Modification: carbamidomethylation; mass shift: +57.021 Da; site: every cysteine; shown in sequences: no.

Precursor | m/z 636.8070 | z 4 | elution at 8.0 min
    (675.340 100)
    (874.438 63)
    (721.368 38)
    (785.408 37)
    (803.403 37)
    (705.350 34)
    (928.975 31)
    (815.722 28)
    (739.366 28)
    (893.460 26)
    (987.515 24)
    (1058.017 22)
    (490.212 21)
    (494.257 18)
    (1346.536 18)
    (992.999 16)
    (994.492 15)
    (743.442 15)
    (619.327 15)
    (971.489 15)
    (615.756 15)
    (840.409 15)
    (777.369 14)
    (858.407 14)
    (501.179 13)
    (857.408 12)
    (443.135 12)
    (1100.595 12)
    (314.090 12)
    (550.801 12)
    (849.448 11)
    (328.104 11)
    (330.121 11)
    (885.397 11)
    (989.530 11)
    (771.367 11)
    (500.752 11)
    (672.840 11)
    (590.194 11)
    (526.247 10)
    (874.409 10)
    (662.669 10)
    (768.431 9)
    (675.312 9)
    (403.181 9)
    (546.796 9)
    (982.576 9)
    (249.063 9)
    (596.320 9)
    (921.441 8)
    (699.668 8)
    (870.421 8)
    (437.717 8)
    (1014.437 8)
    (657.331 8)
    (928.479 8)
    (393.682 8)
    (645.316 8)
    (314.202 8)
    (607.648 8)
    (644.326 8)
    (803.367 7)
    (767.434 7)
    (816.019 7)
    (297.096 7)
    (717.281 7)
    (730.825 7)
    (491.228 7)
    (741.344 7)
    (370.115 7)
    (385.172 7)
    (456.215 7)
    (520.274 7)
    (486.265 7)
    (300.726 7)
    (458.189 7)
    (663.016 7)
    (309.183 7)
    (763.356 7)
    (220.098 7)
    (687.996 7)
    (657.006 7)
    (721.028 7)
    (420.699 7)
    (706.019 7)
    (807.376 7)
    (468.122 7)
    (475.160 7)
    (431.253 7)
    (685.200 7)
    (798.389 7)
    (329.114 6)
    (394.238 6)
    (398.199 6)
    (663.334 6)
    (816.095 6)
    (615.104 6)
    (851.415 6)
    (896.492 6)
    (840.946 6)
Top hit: VDDTEEASQKPEDILAQGKDEAR
Conf.: confident, 99%
Elemental formula: C104H170N30O44
Precursor error: +0.1 ppm
Share of listed intensity explained: 40%
Cleavages seen: 14 of 22
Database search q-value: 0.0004
Protein match: Cilia- and flagella-associated protein 251 (Cfap251, E9Q743)
Order not fixed by the main ion series: D3-T4, A7-S8, E12-D13, G18-R23
Fragment matches: y6+ 675.340 | y8+ 874.438 | y13++ 721.368 | y14++ 785.408 | y7+ 803.403 | y19+++ 705.350 | y22+++ 815.722 | y9+ 987.515 | y9++ 494.257 | y18++ 992.999 | y17+++ 619.327 | y21+++ 777.369 | y8-NH3+ 857.408 | y10+ 1100.595 | y10++ 550.801 | y15++ 849.448 | y12++ 672.840 | y8++ 437.717 | y6-H2O+ 657.331 | y17++ 928.479 | y15-NH3++ 840.946

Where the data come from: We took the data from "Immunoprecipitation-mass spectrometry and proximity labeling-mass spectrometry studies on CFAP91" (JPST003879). Taxonomy: Mus musculus. Digestion: trypsin.